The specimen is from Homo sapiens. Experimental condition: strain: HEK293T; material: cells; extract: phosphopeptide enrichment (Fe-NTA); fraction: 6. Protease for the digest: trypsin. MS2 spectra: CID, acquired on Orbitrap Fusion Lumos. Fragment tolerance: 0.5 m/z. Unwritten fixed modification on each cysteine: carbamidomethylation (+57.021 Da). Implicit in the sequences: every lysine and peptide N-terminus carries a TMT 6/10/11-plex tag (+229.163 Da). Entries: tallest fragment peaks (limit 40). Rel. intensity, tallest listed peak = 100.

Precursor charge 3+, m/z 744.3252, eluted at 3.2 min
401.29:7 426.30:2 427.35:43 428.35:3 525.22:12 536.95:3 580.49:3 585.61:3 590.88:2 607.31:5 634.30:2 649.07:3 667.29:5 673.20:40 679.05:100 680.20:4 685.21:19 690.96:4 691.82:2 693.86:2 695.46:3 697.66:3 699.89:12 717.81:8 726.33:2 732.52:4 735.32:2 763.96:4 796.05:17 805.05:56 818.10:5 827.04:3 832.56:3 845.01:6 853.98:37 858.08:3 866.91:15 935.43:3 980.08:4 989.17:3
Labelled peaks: y3 (401.29); y14^2+ (853.98); b2 (525.22); b10^2+ (699.89); b11^2+ (763.96); b12^2+ (832.56); y5-H3PO4 (607.31); y6-H3PO4 (735.32); y10-H3PO4^2+ (580.49); b2-H3PO4 (427.35); b13-H3PO4^2+ (866.91); b15-H3PO4^2+ (980.08); y14-H3PO4^2+ or y13^2+ (805.05); b2-H3PO4 isotope (428.35)
Ranked matches:
- NT[+79.9663]PSQHSHSIQHS[+79.9663]PER (highly likely, 95%)
PTMs: phosphorylation on T2 and phosphorylation on S13 | Calculated monoisotopic mass: 2229.9521 Da | Precursor mass error: +0.8 ppm | Share of listed intensity explained: 45% | Bonds covered: 5 of 15 | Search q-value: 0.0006 | Protein match: Bcl-2-associated transcription factor 1 (BCLAF1, Q9NYF8) | Position in protein: 256-271 | Stretches of unproven order: N1-T2, P3-I10, P14-R16